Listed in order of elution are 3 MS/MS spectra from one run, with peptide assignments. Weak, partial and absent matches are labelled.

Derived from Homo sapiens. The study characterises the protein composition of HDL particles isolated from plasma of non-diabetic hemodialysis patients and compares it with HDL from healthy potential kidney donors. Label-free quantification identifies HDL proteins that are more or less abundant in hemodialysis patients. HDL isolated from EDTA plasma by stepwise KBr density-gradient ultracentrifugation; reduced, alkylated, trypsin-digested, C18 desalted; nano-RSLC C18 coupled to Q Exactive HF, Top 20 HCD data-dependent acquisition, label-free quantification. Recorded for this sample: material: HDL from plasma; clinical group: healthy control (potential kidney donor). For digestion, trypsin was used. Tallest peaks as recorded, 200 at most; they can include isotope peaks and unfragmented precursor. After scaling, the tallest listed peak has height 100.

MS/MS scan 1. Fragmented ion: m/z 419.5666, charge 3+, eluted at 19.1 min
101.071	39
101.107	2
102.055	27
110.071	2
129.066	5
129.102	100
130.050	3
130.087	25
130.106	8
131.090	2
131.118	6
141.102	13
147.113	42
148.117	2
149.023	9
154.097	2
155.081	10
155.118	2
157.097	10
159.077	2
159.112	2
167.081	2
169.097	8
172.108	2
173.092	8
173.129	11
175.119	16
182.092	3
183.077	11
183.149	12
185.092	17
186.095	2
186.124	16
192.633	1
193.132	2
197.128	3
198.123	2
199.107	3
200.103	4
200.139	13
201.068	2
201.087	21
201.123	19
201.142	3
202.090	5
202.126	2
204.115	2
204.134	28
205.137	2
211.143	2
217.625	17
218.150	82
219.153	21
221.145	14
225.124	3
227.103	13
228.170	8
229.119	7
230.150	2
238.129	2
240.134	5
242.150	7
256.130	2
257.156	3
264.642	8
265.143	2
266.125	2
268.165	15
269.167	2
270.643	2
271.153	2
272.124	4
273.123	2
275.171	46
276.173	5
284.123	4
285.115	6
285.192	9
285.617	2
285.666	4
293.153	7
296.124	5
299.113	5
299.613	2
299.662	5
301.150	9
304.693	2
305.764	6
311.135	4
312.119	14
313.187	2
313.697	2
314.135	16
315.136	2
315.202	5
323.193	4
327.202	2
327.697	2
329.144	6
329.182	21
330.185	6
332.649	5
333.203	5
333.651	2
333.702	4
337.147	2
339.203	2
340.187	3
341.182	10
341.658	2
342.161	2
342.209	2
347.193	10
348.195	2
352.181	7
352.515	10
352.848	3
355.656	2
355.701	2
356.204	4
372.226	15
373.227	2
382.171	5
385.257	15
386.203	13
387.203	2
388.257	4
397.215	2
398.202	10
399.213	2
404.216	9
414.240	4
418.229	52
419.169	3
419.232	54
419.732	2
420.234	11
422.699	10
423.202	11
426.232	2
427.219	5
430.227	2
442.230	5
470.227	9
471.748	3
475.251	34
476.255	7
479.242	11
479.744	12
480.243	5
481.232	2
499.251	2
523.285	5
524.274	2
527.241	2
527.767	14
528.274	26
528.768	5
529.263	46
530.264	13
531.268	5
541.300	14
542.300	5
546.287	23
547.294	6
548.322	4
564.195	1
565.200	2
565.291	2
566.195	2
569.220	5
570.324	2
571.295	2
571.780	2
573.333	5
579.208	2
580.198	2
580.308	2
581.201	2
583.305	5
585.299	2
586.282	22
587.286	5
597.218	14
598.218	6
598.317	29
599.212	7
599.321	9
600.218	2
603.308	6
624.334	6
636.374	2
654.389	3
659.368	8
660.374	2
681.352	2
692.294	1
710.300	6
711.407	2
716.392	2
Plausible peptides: not identified
Neutral mass: 1255.678 Da

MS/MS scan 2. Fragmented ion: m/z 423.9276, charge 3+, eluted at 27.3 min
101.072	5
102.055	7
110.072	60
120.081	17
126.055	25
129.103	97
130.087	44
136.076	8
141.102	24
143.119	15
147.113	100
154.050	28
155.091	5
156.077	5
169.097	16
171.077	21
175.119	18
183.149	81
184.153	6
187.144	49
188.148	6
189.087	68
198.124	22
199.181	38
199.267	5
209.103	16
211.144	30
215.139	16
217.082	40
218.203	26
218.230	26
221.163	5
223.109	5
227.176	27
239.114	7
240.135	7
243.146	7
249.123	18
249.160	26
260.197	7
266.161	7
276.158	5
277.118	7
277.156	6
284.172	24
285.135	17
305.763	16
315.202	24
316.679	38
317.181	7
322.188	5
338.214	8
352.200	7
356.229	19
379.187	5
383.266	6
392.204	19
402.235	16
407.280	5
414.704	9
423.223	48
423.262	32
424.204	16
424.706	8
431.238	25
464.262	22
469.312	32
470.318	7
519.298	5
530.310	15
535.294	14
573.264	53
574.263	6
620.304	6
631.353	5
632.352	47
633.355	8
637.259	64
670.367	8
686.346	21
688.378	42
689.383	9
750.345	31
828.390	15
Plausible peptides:
- (+57.02)-GKLLIGTVFHK (30%)
- (+57.02)-GKILIGTVFHK (30%)
- GK(+57.02)LLIGTVFHK (15%)
- anything else (25%)
Neutral mass: 1268.761 Da
Interpreted peaks under the best match: y(1) at 147.113, y(1)-H2O at 129.103, imm H at 110.072, y(1)-NH3 at 130.087, y(6) at 688.378, b(4) at 469.312, y(3) at 431.238, y(2) at 284.172, b(3) at 356.229, imm F at 120.081, y(4) at 530.310, y(6)+i at 689.383, y(6)-H2O at 670.367, b(3)-H2O at 338.214, y(2)-H2O at 266.161, b(4)+i at 470.318, b(2) at 243.146, y(5) at 631.353

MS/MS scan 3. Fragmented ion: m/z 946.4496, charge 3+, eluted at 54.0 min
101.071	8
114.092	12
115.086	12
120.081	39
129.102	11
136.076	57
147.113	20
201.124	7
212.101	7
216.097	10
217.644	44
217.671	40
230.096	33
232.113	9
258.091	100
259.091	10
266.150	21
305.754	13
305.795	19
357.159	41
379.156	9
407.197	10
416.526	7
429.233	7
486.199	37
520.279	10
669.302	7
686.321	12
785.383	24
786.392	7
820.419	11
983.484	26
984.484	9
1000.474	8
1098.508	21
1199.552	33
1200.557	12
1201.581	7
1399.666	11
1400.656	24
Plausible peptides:
- PC(+57.02)VESLVSQYFQTVTDYGKDLMEK (99%)
Precursor error: -1.0 ppm; Cleavages seen: 14 of 23; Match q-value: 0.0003; Protein's organism: Homo sapiens; Neutral mass: 2836.327 Da; Stretches of unproven order: P1-C2, S5-L6, S8-Q9, Y10-Q12, T13-V14, G18-D20, M22-E23
Interpreted peaks: b(2) at 258.091, imm Y at 136.076, b(3) at 357.159, imm F at 120.081, b(4) at 486.199, y(10) at 1199.552, a(2) at 230.096, y(8) at 983.484, b(7) at 785.383, y(9) at 1098.508, y(1) at 147.113, y(10)+i at 1200.557, b(6) at 686.321, y(1)-H2O at 129.102, y(12) at 1399.666, y(7) at 820.419, y(4) at 520.279, y(3) at 407.197, int SQ at 216.097, b(2)+i at 259.091, y(8)+i at 984.484, b(9) at 1000.474, imm Q at 101.071, int VESL at 429.233, b(7)+i at 786.392, int SL at 201.124